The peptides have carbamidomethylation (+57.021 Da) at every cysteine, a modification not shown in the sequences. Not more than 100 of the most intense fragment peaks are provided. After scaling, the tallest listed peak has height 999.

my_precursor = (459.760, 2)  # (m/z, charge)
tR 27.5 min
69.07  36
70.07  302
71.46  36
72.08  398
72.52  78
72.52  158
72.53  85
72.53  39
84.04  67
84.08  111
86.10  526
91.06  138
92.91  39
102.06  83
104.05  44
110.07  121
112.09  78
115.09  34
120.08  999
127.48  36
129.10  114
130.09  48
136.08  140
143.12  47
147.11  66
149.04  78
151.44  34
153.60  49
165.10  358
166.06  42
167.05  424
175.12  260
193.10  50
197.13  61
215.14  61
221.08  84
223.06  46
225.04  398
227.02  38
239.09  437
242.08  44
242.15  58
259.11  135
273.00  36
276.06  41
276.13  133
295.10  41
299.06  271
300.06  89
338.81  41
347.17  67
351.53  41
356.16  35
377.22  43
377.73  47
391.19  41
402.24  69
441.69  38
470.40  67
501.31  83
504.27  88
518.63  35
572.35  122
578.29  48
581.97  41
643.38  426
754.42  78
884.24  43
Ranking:
#1 FQAAVINR [near certain]
Elemental formula: C41H67N13O11; Bonds covered: 5 of 7; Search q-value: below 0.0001; Protein's organism: Nitrospira moscoviensis; Observed mass: 917.505 Da; Stretches of unproven order: F1-Q2, I6-N7
Assigned peaks:
mz,ion
72.08,immonium V
84.04,immonium Q-NH3
86.10,immonium L/I
112.09,immonium R-NH3
120.08,immonium F
175.12,y1
242.15,internal AAV
259.11,b2-NH3
276.13,b2
347.17,b3
402.24,y3
501.31,y4
572.35,y5
643.38,y6
754.42,y7-NH3

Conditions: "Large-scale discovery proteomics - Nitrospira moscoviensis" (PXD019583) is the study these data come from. Species: Nitrospira moscoviensis. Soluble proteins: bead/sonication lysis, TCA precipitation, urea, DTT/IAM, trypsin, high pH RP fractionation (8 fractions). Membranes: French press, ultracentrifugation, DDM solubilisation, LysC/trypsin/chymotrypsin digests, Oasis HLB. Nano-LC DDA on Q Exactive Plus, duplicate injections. Sample conditions: run type: fraction series; strain: M-1; genome: NZ_CP011801.1; material: cells; medium: NOB mineral salts medium with nitrite; setting: membrane bioreactor, steady state; extract: soluble protein fraction, high pH reversed-phase fractionated; fraction: high pH fraction 8. Proteins were proteolysed with trypsin.